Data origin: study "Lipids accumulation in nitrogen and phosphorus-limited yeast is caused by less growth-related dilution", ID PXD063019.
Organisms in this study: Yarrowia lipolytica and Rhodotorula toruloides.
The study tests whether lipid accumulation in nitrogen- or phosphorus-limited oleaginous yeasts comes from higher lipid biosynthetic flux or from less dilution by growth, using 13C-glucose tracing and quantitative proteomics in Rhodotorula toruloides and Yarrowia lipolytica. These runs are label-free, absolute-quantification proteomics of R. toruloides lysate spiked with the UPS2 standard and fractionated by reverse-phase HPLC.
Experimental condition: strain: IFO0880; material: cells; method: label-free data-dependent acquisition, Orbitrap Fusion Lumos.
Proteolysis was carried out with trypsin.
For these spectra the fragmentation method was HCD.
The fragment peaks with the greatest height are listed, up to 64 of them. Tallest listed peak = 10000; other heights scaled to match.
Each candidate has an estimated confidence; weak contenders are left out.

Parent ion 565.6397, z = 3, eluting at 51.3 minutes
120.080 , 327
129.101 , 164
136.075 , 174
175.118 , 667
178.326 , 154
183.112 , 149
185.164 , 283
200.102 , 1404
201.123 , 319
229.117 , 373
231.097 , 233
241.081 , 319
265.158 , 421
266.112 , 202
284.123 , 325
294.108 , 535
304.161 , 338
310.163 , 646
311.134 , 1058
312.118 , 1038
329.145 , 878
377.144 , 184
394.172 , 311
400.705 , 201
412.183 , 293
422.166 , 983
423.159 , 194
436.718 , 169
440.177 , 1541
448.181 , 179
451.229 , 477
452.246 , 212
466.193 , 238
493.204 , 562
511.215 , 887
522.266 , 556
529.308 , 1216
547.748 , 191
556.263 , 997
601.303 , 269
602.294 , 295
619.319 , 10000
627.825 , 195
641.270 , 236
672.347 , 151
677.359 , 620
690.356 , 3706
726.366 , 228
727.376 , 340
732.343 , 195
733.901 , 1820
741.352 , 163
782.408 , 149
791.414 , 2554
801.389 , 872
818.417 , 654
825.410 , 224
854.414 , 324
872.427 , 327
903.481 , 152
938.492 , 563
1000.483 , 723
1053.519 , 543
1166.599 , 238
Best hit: IDIVRPEDLDPERK
Posterior probability: 0.90
Modifications: none
Chemical formula: C73H123N21O25
Calculated monoisotopic mass: 1693.8999 Da
Order not fixed by the main ion series: R5-D8, L9-D10, P11-K14
Marked peaks:
120.080 , 327 [unassigned]
129.101 , 164 [y1-H2O]
136.075 , 174 [unassigned]
175.118 , 667 [unassigned]
178.326 , 154 [unassigned]
183.112 , 149 [unassigned]
185.164 , 283 [unassigned]
200.102 , 1404 [unassigned]
201.123 , 319 [a2]
229.117 , 373 [b2]
231.097 , 233 [unassigned]
241.081 , 319 [unassigned]
265.158 , 421 [y4(2+)]
266.112 , 202 [unassigned]
284.123 , 325 [unassigned]
294.108 , 535 [unassigned]
304.161 , 338 [unassigned]
310.163 , 646 [unassigned]
311.134 , 1058 [unassigned]
312.118 , 1038 [unassigned]
329.145 , 878 [unassigned]
377.144 , 184 [unassigned]
394.172 , 311 [unassigned]
400.705 , 201 [unassigned]
412.183 , 293 [unassigned]
422.166 , 983 [unassigned]
423.159 , 194 [unassigned]
436.718 , 169 [unassigned]
440.177 , 1541 [unassigned]
448.181 , 179 [unassigned]
451.229 , 477 [unassigned]
452.246 , 212 [unassigned]
466.193 , 238 [unassigned]
493.204 , 562 [unassigned]
511.215 , 887 [unassigned]
522.266 , 556 [unassigned]
529.308 , 1216 [y4]
547.748 , 191 [unassigned]
556.263 , 997 [unassigned]
601.303 , 269 [unassigned]
602.294 , 295 [unassigned]
619.319 , 10000 [unassigned]
627.825 , 195 [y10(2+)]
641.270 , 236 [unassigned]
672.347 , 151 [unassigned]
677.359 , 620 [y11(2+)]
690.356 , 3706 [unassigned]
726.366 , 228 [unassigned]
727.376 , 340 [unassigned]
732.343 , 195 [unassigned]
733.901 , 1820 [y12(2+)]
741.352 , 163 [unassigned]
782.408 , 149 [y13-H2O(2+)]
791.414 , 2554 [y13(2+)]
801.389 , 872 [unassigned]
818.417 , 654 [unassigned]
825.410 , 224 [unassigned]
854.414 , 324 [unassigned]
872.427 , 327 [unassigned]
903.481 , 152 [unassigned]
938.492 , 563 [b8]
1000.483 , 723 [unassigned]
1053.519 , 543 [unassigned]
1166.599 , 238 [b10]